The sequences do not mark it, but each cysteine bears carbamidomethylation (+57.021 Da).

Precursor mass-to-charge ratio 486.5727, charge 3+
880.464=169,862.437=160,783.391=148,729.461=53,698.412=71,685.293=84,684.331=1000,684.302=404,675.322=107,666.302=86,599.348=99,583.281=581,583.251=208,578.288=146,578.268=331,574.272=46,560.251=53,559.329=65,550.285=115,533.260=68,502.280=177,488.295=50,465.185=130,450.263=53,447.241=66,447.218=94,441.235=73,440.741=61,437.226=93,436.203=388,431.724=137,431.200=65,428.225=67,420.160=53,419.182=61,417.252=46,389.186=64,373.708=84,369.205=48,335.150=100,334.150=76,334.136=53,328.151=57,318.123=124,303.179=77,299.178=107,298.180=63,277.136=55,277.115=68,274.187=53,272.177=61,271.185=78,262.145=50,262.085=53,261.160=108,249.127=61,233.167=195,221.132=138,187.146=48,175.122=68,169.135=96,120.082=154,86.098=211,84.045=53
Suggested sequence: IFEGMPVTFTCR
Estimated confidence: 99%
Molecular formula: C65H100N16O18S2
Monoisotopic mass: 1456.6843 Da
Intensity explained: 48%
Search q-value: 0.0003
Stretches of unproven order: I1-F2, E3-G4
Annotation: 175.122 -> y(1), 335.150 -> y(2), 436.203 -> y(3), 583.281 -> y(4), 684.302 -> y(5), 783.391 -> y(6), 261.160 -> b(2), 447.218 -> b(4), 578.268 -> b(5), 675.322 -> b(6), 318.123 -> y(2)-NH3, 419.182 -> y(3)-NH3, 666.302 -> y(5)-H2O, 334.150 -> y(5)-NH3²⁺, 862.437 -> y(7)-H2O, 431.724 -> y(7)-H2O²⁺, 560.251 -> b(5)-H2O, 233.167 -> a(2), 298.180 -> internal-PVT, 465.185 -> internal-FEGM, 84.045 -> imm(E-H2O), 86.098 -> imm(L/I), 120.082 -> imm(F)

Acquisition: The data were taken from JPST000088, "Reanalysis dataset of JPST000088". The sample is from Homo sapiens. Enzyme used for proteolysis: trypsin. Run on TripleTOF 5600.